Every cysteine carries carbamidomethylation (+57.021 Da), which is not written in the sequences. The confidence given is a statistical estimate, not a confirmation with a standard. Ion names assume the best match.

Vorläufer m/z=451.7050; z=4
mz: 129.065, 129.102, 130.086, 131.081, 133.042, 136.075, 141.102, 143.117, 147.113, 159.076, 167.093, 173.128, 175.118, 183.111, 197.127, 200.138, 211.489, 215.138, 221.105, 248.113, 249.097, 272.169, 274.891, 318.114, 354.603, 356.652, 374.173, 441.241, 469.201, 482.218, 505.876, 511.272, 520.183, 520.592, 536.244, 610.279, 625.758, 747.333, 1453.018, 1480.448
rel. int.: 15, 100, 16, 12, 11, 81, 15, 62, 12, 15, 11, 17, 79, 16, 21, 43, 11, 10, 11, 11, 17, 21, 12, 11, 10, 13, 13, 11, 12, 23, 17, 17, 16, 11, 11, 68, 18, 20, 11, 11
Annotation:
y1	175.118
y3	482.218
y4	610.279
y5	747.333
y5^2+	374.173
b2	159.076
y9-NH3^2+	625.758
a2	131.081
immonium C(cam)	133.042
immonium Y	136.075
Candidates, best first:
#1 TGLQHQDNYHQFCR | high
Chemical formula: C76H110N26O24S
Calculated mass: 1802.7907 Da
Error: +0.1 ppm
Explained intensity: 37%
Bond coverage: 5 of 13
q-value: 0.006
Order not fixed by the main ion series: T1-G2, L3-Y9, F12-C13

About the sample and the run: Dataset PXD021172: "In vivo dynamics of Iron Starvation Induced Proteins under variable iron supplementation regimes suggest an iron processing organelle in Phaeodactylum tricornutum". The specimen is from Phaeodactylum tricornutum. Protease for the digest: trypsin. Run on Q Exactive Plus.